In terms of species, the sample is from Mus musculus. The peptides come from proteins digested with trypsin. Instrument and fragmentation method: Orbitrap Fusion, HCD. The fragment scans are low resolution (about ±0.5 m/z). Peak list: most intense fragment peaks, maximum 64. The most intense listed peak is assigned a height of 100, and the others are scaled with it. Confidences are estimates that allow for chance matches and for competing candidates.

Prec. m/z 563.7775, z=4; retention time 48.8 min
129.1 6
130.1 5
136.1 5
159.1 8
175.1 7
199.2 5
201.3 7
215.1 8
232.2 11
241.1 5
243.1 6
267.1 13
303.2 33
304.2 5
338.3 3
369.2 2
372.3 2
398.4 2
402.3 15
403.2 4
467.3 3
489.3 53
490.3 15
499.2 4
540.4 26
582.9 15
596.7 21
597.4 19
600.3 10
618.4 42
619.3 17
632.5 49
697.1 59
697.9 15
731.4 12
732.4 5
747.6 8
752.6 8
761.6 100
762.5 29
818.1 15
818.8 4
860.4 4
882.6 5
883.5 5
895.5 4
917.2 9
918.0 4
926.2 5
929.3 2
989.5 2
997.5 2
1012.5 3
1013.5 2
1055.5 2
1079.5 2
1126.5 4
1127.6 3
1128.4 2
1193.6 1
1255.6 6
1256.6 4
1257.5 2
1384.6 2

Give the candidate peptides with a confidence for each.
HEAEVQRDNLAEELESVAGR (confidence 99%)

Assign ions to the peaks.
761.6: b13^2; 697.1: b12^2; 489.3: y5; 632.5: b11^2; 618.4: y6; 303.2: y3; 540.4: b9^2; 596.7: b10^2; 619.3: y6 iso1; 402.3: y4; 582.9: b15-18^3 or b15-17^3; 490.3: y5 iso1; 818.1: b14^2; 267.1: b2; 731.4: y7; 232.2: y2; 600.3: y6-18; 917.2: b16-18^2; 752.6: b13-18^2; 215.1: y2-17; 175.1: y1; 926.2: b16^2; 732.4: y7 iso1; 882.6: b15^2; 860.4: y8; 403.2: y4 iso1; 467.3: b4; 338.3: b3; 989.5: y9; 1079.5: b9

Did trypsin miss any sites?
1 missed: after R7.

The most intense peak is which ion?
The ion b13^2 accounts for m/z 761.6: the first 13 residues (HEAEVQRDNLAEE), charge 2+.

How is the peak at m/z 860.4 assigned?
The peak at m/z 860.4 belongs to y8, i.e. the last 8 residues (ELESVAGR), charge 1+.